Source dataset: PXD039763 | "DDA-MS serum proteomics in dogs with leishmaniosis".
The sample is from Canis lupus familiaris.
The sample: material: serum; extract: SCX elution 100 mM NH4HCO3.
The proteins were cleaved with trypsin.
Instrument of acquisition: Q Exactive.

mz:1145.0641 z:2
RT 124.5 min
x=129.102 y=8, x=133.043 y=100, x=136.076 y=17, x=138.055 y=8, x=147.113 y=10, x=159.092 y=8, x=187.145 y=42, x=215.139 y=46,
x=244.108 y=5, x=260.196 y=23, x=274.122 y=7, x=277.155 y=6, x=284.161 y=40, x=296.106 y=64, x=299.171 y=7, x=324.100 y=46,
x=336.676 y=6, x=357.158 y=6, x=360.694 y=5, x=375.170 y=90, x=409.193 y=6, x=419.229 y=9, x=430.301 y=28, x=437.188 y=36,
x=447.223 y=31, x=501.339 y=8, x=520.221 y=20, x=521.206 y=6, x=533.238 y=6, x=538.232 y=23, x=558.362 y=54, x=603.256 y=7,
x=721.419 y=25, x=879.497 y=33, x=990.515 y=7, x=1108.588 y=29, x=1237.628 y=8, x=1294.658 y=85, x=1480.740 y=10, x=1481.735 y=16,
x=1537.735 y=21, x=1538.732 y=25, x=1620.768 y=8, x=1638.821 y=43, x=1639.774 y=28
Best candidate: TLC[+57.0215]YITGWGETQGTYGAGLLK, probability 0.99
PTMs: carbamidomethylation on C3
Chemical formula: C103H157N25O32S
Precursor mass error: -0.5 ppm
Matched intensity: 82%
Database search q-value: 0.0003
Stretches of unproven order: T1-L2, T6-G7, T11-Q12, G13-T14, G18-L19
What each peak is:
147.113,y1
260.196,y2
430.301,y4
501.339,y5
558.362,y6
721.419,y7
879.497,y9
1108.588,y11
1237.628,y12
1294.658,y13
1480.740,y14
1638.821,y16
215.139,b2
375.170,b3
538.232,b4
129.102,y1-H2O
990.515,y10-NH3
357.158,b3-H2O
520.221,b4-H2O
187.145,a2
244.108,internal GW
274.122,internal LC[+57.0215]
277.155,internal YI
296.106,internal C[+57.0215]Y-CO
299.171,internal GAGL
324.100,internal C[+57.0215]Y
437.188,internal LC[+57.0215]Y
133.043,Imm-C(cam)
136.076,Imm-Y
159.092,Imm-W
1481.735,y14 iso1